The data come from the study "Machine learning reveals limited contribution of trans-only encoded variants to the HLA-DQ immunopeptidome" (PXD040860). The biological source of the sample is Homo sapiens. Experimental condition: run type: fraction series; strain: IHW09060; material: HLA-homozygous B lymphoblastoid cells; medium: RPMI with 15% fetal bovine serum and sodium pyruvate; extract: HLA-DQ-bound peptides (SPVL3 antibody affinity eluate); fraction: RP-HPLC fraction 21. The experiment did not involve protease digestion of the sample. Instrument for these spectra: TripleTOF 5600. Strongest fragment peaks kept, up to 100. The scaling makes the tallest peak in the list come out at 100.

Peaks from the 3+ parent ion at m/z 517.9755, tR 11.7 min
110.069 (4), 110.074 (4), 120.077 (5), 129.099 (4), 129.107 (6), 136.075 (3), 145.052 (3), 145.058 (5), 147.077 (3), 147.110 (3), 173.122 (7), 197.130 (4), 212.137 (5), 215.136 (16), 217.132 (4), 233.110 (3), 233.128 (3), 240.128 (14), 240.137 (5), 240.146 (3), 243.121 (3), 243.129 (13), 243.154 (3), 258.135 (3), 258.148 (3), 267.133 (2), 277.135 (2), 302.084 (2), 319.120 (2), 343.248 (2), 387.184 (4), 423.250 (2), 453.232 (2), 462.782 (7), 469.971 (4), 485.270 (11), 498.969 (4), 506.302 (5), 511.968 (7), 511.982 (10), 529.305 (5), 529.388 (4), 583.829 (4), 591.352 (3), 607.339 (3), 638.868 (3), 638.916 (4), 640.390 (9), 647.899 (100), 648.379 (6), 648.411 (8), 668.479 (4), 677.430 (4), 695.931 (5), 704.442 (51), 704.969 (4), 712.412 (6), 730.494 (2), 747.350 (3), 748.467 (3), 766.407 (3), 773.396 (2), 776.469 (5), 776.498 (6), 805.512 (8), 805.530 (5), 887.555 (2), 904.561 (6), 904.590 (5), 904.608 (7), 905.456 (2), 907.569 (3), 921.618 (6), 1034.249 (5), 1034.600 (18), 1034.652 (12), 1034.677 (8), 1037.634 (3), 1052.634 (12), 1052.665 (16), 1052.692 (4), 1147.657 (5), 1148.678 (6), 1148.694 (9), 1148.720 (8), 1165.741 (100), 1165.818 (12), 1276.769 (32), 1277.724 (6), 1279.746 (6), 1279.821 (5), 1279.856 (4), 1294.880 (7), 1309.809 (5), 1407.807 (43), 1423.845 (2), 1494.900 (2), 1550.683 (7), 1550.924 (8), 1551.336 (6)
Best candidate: GSLELMVHRRLLK
How sure: 0.99
PTMs: none
Molecular formula: C68H122N22O17S
Theoretical neutral mass: 1550.9079 Da
Error: -2.1 ppm
Share of listed intensity explained: 46%
Source protein: Lysosomal alpha-mannosidase (MAN2B1, O00754)
Organism: Homo sapiens
Precursor neutral mass: 1550.905 Da
Residues the ladder does not order: V7-H8, R10-L12
Ion assignments: 647.899 (y10²⁺) | 1165.741 (y9) | 704.442 (y11²⁺) | 1276.769 (y10-H2O) | 1052.665 (y8) | 805.512 (y6-NH3) | 648.411 (y10²⁺ isotope) | 1148.720 (y9-NH3) | 511.968 (precursor-H2O³⁺) | 921.618 (y7) | 240.137 (b3-H2O) | 904.590 (y7-NH3) | 145.058 (b2) | 776.469 (precursor²⁺) | 695.931 (y11-NH3²⁺) | 110.069 (imm(H)) | 387.184 (b4) | 498.969 (y12³⁺) | 529.388 (y4) | 147.110 (y1) | 258.148 (b3) | 1494.900 (y12) | 343.248 (y5²⁺)